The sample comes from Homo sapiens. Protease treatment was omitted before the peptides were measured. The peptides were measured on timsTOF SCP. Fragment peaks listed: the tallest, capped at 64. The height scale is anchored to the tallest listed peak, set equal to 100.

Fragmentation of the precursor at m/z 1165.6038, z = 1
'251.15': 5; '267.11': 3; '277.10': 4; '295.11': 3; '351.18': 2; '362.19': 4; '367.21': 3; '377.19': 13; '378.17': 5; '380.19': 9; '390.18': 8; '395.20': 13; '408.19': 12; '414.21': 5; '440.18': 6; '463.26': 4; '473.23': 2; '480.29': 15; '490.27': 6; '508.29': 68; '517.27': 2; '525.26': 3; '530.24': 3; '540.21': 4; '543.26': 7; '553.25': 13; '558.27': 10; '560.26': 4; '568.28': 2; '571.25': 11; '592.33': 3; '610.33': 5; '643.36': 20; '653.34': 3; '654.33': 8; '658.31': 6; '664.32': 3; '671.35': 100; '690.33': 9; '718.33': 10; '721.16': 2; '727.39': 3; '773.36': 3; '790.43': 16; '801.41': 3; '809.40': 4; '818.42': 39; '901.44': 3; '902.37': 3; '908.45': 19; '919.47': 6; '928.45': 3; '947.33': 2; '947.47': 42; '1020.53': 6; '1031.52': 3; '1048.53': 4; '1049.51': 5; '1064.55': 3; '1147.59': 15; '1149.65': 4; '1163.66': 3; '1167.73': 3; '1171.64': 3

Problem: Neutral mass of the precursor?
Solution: 1164.597 Da, from (m/z − 1.00728) × 1.

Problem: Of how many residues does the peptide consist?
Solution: Its length is 9 residues.

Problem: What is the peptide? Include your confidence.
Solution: KEHLYFETV
Match confidence: 99%

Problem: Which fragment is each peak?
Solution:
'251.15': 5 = int(HL); '267.11': 3 = int(EH); '277.10': 4 = none; '295.11': 3 = none; '351.18': 2 = none; '362.19': 4 = none; '367.21': 3 = a3+; '377.19': 13 = none; '378.17': 5 = none; '380.19': 9 = int(EHL); '390.18': 8 = none; '395.20': 13 = b3+; '408.19': 12 = none; '414.21': 5 = int(HLY); '440.18': 6 = int(YFE); '463.26': 4 = none; '473.23': 2 = none; '480.29': 15 = a4+; '490.27': 6 = b4-H2O+; '508.29': 68 = b4+; '517.27': 2 = none; '525.26': 3 = none; '530.24': 3 = none; '540.21': 4 = none; '543.26': 7 = int(EHLY); '553.25': 13 = none; '558.27': 10 = none; '560.26': 4 = none; '568.28': 2 = none; '571.25': 11 = none; '592.33': 3 = none; '610.33': 5 = none; '643.36': 20 = a5+; '653.34': 3 = b5-H2O+; '654.33': 8 = b5-NH3+; '658.31': 6 = y5+; '664.32': 3 = none; '671.35': 100 = b5+; '690.33': 9 = none; '718.33': 10 = none; '721.16': 2 = none; '727.39': 3 = none; '773.36': 3 = none; '790.43': 16 = a6+; '801.41': 3 = none; '809.40': 4 = none; '818.42': 39 = b6+; '901.44': 3 = none; '902.37': 3 = none; '908.45': 19 = y7+; '919.47': 6 = a7+; '928.45': 3 = none; '947.33': 2 = none; '947.47': 42 = b7+; '1020.53': 6 = none; '1031.52': 3 = none; '1048.53': 4 = none; '1049.51': 5 = none; '1064.55': 3 = none; '1147.59': 15 = parent-H2O+; '1149.65': 4 = none; '1163.66': 3 = none; '1167.73': 3 = none; '1171.64': 3 = none

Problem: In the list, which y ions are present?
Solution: y5 and y7.

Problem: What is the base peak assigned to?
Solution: m/z 671.35 = b5+; the first 5 residues (KEHLY), charge 1+.

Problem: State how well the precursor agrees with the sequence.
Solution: +12.9 ppm, based on a calculated m/z of 1165.5888.